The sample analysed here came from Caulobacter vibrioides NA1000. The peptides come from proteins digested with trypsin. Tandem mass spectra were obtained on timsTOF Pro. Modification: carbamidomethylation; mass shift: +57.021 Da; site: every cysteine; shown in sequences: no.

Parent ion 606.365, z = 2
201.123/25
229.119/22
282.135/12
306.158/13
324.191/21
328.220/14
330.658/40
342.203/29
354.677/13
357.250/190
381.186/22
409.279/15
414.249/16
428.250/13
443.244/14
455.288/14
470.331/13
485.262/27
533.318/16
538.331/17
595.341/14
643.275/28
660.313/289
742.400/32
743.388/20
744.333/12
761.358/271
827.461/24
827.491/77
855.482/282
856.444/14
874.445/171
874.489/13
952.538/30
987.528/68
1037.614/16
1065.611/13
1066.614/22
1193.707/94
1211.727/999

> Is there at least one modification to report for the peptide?
No modifications to list.

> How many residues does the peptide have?
It has 10 residues.

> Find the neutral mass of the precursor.
Subtract 1.00728 from the m/z and multiply the result by 2: 1210.715 Da.

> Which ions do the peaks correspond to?
357.250 [y3] | 470.331 [y4] | 595.341 [b5] | 742.400 [b6] | 855.482 [b7] | 428.250 [b7^2] | 952.538 [b8] | 1065.611 [b9] | 533.318 [b9^2] | 827.491 [a7] | 1211.727 [precursor]

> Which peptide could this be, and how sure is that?
* QNRPVFIPLK (high, 99%)

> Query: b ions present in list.
b5, b6, b7, b8 and b9.

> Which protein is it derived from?
DegP/HtrA-family serine protease (CCNA_02846, A0A0H3CA51), residues 518 to 527.

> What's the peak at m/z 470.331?
m/z 470.331 is y4: the last 4 residues (IPLK), charge 1+.